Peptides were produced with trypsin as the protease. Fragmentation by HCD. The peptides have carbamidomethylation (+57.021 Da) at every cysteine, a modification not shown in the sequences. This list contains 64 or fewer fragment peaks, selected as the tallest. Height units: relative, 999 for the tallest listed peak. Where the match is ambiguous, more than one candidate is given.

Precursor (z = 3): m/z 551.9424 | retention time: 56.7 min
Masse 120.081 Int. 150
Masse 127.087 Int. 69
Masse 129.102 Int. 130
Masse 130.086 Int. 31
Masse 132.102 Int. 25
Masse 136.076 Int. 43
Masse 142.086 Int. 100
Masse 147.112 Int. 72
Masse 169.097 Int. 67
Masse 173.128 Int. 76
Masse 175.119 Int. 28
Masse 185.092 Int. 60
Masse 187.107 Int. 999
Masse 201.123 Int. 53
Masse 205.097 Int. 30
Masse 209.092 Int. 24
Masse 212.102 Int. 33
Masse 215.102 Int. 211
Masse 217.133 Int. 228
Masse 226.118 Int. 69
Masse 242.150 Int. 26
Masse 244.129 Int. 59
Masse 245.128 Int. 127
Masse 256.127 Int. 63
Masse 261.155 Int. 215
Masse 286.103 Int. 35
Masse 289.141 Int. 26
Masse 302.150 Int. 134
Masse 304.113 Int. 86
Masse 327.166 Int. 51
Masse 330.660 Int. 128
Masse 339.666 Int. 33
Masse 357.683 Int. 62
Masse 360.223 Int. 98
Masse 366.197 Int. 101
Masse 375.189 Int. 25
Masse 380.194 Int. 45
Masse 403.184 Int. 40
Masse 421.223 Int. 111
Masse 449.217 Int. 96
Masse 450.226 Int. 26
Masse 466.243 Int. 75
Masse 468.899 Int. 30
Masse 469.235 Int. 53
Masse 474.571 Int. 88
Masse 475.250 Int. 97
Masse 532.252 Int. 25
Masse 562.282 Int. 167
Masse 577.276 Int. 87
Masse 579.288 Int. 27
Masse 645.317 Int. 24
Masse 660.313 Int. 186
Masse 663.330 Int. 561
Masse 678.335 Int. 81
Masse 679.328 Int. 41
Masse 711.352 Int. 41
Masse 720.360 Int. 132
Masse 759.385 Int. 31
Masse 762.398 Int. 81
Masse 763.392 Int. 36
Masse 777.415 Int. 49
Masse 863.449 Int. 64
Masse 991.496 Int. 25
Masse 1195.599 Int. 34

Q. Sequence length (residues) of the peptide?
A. Length: 15 residues.

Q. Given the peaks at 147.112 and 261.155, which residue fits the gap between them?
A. gap=114.043; residue=asparagine (N); residue mass=114.043

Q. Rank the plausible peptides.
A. DVPFGFQTVTSDVNK
Match confidence: 99%

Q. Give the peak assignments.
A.
147.112: y1
261.155: y2
360.223: y3
475.250: y4
562.282: y5
663.330: y6
762.398: y7
863.449: y8
1195.599: y11
720.360: y13^2+
215.102: b2
991.496: b9
129.102: y1-H2O
130.086: y1-NH3
244.129: y2-NH3
645.317: y6-H2O
711.352: y13-H2O^2+
187.107: a2
173.128: TV-CO internal
201.123: TV internal
205.097: FG internal
217.133: PF-CO internal
245.128: PF internal
286.103: TSD-H2O internal
302.150: PFG internal
304.113: TSD internal
403.184: VTSD internal
449.217: PFGF internal
577.276: PFGFQ internal
120.081: immonium F

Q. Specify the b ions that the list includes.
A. b2 and b9.

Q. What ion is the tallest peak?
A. That peak, m/z 187.107, is a2: the first 2 residues (DV), charge 1+, minus CO.